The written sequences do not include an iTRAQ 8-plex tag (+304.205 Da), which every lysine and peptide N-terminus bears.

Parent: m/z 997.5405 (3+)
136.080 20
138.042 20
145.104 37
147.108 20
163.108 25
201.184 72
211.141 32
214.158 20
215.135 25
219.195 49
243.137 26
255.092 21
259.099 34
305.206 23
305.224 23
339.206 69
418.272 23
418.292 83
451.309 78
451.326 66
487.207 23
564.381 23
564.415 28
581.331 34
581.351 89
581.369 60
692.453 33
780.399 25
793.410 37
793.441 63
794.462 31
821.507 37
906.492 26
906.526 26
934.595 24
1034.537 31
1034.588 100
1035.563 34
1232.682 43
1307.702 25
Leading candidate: IYPDLQPTPLQLEEDLEQLK
Match confidence: secure, 99%
Chemical formula: C122[13C]14H220N30[15N]2O42
Monoisotopic mass: 2989.6473 Da
Precursor error: -15.9 ppm
Intensity explained: 46%
Bond coverage: 11 of 19
Observed mass: 2989.600 Da
Assignments: int. LQP 339.206, b1 418.292, y1 451.326, int. LEED 487.207, int. PLQLE 581.331, b2 581.351, y3 692.453, b4 793.441, y4 821.507, b5 906.526, y5 934.595, b6 1034.588, b8 1232.682, y8 1307.702

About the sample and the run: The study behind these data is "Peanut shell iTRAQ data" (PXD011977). Species sampled: Arachis hypogaea. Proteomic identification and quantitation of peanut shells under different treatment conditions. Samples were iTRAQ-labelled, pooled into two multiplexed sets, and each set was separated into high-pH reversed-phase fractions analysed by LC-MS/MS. Conditions of this sample: run type: fraction series; material: shell; extract: high-pH reversed-phase peptide fraction; itraq channels: mixed treatment conditions. Proteins were subjected to digestion with trypsin. Note that the instrument was TripleTOF 5600.